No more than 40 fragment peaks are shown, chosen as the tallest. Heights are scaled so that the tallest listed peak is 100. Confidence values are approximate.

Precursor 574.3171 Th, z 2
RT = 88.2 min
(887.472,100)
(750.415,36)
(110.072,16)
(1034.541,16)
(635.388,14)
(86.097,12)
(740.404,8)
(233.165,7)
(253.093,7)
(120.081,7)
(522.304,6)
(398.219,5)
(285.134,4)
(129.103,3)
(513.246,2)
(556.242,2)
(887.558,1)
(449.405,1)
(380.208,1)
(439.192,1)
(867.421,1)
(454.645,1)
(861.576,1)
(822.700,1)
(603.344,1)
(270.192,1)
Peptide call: IFHDISLRF - 99%
Modified residues: none
Matched intensity: 91%
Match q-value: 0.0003
Precursor neutral mass: 1146.620 Da
Order taken from the database: S6-F9
Labelled peaks: 86.097 is Imm-L/I; 110.072 is Imm-H; 120.081 is Imm-F; 233.165 is a2; 253.093 is int. HD; 270.192 is int. LR; 285.134 is int. FH; 380.208 is b3-H2O; 398.219 is b3; 513.246 is b4; 522.304 is y4; 635.388 is y5; 750.415 is y6; 887.472 is y7; 1034.541 is y8

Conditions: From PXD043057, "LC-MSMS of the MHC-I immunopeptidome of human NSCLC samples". Source organism: Homo sapiens. The sample: material: lung tumor tissue; clinical group: non-small cell lung carcinoma; extract: MHC class I immunoprecipitation (W6/32), eluted peptides. Digestion: none; peptides measured without protease treatment. Spectrometer: orbitrap.